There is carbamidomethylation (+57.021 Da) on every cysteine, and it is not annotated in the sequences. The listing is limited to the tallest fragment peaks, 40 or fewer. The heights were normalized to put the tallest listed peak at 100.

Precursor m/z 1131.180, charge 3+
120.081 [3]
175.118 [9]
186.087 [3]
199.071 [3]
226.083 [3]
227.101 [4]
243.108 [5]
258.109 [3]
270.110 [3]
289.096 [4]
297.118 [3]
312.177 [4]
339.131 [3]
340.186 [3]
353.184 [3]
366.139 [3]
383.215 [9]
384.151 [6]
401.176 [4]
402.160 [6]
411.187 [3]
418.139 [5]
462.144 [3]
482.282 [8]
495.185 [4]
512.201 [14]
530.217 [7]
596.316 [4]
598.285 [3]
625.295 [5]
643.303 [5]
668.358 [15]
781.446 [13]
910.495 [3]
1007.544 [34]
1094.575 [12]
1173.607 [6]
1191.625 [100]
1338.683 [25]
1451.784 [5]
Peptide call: ESANQIQYQCWDCQELFPSPELWVAHR (very strong, 99%)
PTMs: only the fixed ones
Molecular formula: C150H215N41O46S2
Intensity explained: 94%
Cleavages seen: 15 of 26
Observed mass: 3390.518 Da
Peak identities: 120.081 F immonium | 175.118 y1 | 186.087 AN internal | 199.071 b2-H2O | 227.101 PE internal | 243.108 NQ internal | 258.109 QE internal | 270.110 b3-H2O | 289.096 QC internal | 312.177 y2 | 340.186 PEL internal | 383.215 y3 | 384.151 b4-H2O | 401.176 SANQ internal | 402.160 b4 | 411.187 PSPE internal | 418.139 CQE internal | 462.144 CWD internal | 482.282 y4 | 512.201 b5-H2O | 530.217 b5 | 596.316 y10^2 | 625.295 b6-H2O | 643.303 b6 | 668.358 y5 | 781.446 y6 | 910.495 y7 | 1007.544 y8 | 1094.575 y9 | 1173.607 y10-H2O | 1191.625 y10 | 1338.683 y11 | 1451.784 y12

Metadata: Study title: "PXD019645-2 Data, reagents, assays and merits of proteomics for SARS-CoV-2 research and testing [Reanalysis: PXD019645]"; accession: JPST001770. Protease for the digest: trypsin. Instrument of acquisition: Orbitrap Fusion Lumos.